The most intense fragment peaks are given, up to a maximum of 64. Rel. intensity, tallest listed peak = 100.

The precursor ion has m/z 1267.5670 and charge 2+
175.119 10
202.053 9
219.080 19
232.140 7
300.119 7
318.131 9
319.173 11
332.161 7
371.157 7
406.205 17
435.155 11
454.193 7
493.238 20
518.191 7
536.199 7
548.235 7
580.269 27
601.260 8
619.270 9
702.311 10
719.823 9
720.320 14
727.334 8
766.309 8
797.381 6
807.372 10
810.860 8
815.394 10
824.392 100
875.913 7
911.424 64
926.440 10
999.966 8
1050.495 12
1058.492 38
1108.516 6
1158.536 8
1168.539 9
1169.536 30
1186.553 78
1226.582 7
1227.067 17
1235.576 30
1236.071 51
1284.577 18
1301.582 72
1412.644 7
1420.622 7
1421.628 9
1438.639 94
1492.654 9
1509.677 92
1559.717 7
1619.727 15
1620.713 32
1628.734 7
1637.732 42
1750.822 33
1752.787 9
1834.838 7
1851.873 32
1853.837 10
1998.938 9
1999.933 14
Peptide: AM[Oxidation]TDTFTLQAHDQFSPFSSSSGR (99%)
PTMs: oxidation on M2
Formula: C108H160N30O39S
Theoretical neutral mass: 2533.1180 Da
Precursor error: +0.6 ppm
Share of listed intensity explained: 90%
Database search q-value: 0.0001
From protein: Methylcrotonoyl-CoA carboxylase subunit alpha, mitochondrial (MCCC1, Q96RQ3)
Residues: 521-543
Measured neutral mass: 2533.119 Da
Order not fixed by the main ion series: A1-M2, T3-D4
Ion assignments:
m/z 175.119: y_1
m/z 232.140: y_2
m/z 319.173: y_3
m/z 406.205: y_4
m/z 493.238: y_5
m/z 580.269: y_6
m/z 727.334: y_7
m/z 824.392: y_8
m/z 911.424: y_9
m/z 1058.492: y_10
m/z 1186.553: y_11
m/z 1301.582: y_12
m/z 1438.639: y_13
m/z 719.823: y_13^2
m/z 1509.677: y_14
m/z 1637.732: y_15
m/z 1750.822: y_16
m/z 875.913: y_16^2
m/z 1851.873: y_17
m/z 926.440: y_17^2
m/z 1998.938: y_18
m/z 999.966: y_18^2
m/z 1050.495: y_19^2
m/z 1158.536: y_21^2
m/z 219.080: b_2
m/z 435.155: b_4
m/z 536.199: b_5
m/z 807.372: y_8-17
m/z 1168.539: y_11-18
m/z 1169.536: y_11-17
m/z 1420.622: y_13-18
m/z 1492.654: y_14-17
m/z 1619.727: y_15-18
m/z 1620.713: y_15-17
m/z 810.860: y_15-17^2
m/z 1834.838: y_17-17
m/z 371.157: b_4-64
m/z 518.191: b_5-18
m/z 619.270: b_6-64
m/z 720.320: b_7-64
m/z 766.309: b_7-18
m/z 1412.644: b_13-64
m/z 1559.717: b_14-64
m/z 1235.576: prec-64^2
m/z 300.119: TDT-18 internal
m/z 318.131: TDT internal
m/z 332.161: FSP internal
m/z 1236.071: prec-64^2+i
m/z 1421.628: y_13-18+i
m/z 1999.933: y_18+i

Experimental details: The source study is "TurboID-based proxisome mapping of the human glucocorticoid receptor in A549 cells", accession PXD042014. The biological material was derived from Homo sapiens. The sample: strain: A549; material: cells; extract: streptavidin pull-down of biotinylated proteins. The digest was prepared with trypsin. Peptides were fragmented with HCD and the spectra were recorded on Q Exactive HF.